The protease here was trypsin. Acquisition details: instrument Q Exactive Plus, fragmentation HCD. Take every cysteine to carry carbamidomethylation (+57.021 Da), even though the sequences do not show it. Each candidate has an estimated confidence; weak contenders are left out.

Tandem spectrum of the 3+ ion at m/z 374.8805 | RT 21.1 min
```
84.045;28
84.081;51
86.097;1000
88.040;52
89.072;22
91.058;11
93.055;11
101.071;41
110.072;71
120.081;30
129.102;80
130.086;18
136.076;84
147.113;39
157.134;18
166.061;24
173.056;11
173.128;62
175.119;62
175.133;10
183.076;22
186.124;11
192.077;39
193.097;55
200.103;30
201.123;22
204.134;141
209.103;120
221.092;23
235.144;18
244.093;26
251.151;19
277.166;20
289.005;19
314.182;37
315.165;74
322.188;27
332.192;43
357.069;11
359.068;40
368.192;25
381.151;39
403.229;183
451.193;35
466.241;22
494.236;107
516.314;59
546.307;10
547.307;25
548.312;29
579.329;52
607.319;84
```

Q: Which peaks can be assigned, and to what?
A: 86.097 (Imm-L/I), 403.229 (y4), 204.134 (y2), 209.103 (b2), 494.236 (b5), 607.319 (b6), 129.102 (y1-H2O), 315.165 (y3-NH3), 110.072 (Imm-H), 516.314 (y5), 88.040 (Imm-D), 579.329 (a6), 84.081 (Imm-K-NH3), 332.192 (y3), 101.071 (Imm-Q), 147.113 (y1), 314.182 (y3-H2O), 200.103 (int AQ), 84.045 (Imm-Q-NH3), 322.188 (b3), 466.241 (a5), 251.151 (int HI), 130.086 (y1-NH3), 173.056 (int DG), 186.124 (y2-H2O)

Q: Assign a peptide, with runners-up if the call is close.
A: AHIDGLIAQGK (confident)

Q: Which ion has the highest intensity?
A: The ion at m/z 86.097 is Imm-L/I, corresponding to the immonium ion of leucine or isoleucine.